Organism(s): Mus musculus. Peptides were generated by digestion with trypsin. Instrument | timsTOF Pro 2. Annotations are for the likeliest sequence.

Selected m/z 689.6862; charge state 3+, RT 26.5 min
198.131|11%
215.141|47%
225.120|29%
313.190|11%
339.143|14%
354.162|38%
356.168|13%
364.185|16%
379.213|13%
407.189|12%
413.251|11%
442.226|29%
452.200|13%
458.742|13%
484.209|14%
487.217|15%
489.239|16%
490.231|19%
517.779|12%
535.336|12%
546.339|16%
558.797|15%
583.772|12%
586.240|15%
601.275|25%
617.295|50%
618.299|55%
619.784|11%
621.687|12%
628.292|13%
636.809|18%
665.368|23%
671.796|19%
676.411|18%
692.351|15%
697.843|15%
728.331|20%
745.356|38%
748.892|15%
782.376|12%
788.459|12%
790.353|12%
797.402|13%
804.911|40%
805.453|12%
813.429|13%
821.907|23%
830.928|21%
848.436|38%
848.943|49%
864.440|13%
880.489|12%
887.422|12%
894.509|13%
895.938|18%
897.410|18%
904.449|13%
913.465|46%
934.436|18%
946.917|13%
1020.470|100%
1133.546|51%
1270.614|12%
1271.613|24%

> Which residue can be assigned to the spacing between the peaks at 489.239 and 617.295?
Gap: 128.056 | Match: glutamine (Q) | Residue mass: 128.059

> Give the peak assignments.
489.239 is y4, 617.295 is y5, 745.356 is y6, 1020.470 is y9, 1133.546 is y10, 1270.614 is y11, 692.351 is y12^2, 748.892 is y13^2, 848.436 is y15^2, 728.331 is y6-NH3, 904.449 is y16-NH3^2, 225.120 is b2-H2O, 354.162 is b3-H2O, 458.742 is b8-H2O^2, 558.797 is b10-H2O^2, 215.141 is a2, 442.226 is LEAQ internal, 848.943 is y15^2 isotope

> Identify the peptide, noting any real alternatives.
ELEAQLLHLSSTQQEANR (high)

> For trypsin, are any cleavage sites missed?
No site was missed.